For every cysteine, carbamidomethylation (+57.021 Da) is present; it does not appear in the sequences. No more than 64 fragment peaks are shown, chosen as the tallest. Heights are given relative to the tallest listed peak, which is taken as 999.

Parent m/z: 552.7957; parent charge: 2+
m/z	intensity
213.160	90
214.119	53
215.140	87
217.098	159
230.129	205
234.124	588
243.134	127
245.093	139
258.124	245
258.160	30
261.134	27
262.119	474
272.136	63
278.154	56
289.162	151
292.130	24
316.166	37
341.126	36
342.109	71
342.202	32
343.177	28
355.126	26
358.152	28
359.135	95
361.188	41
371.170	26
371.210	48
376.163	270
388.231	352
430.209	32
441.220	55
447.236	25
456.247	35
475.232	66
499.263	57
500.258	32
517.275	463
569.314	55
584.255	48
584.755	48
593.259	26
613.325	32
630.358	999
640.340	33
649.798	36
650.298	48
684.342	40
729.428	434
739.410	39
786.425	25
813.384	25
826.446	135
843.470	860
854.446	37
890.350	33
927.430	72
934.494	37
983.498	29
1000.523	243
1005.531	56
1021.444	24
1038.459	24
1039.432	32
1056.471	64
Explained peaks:
289.162: y3 +GGR
388.231: y4 +V
517.275: y5 +E
630.358: y6 +L
729.428: y7 +V
843.470: y8 +N
262.119: b2 +NF
376.163: b3 +N
475.232: b4 +V
272.136: y3-17
499.263: y5-18
826.446: y8-17
245.093: b2-17
358.152: b3-18
359.135: b3-17
234.124: a2
447.236: a4
213.160: int(VL)
214.119: int(NV)
215.140: int(LE-28)
243.134: int(LE)
342.202: int(VLE)
361.188: int(FNV)
456.247: int(NVLE)
Best candidate: NFNVLEVGGR (0.99)
Mods: none
Calculated mass: 1103.5724 Da
Precursor mass error: +4.1 ppm
Share of listed intensity explained: 72%
From protein: Apolipophorin isoform X1 (LOC113521068, A0A6J1X726)
Protein positions: 654-663
Peptide ends: one end was not made by the enzyme
Stretches of unproven order: N1-F2, G8-R10

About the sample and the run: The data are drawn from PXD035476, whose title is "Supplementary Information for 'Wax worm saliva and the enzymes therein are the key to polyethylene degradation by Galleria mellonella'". The sample was obtained from Galleria mellonella. The study asks whether wax worm (Galleria mellonella larva) saliva and its enzymes oxidize and depolymerize polyethylene. Saliva proteins were profiled by shotgun proteomics, and fractions from size exclusion and ion exchange chromatography were analysed to narrow down candidate oxidases. The sample: material: saliva; time: larva; medium: beeswax. The protease here was trypsin. Tandem mass spectra were obtained on Q Exactive HF.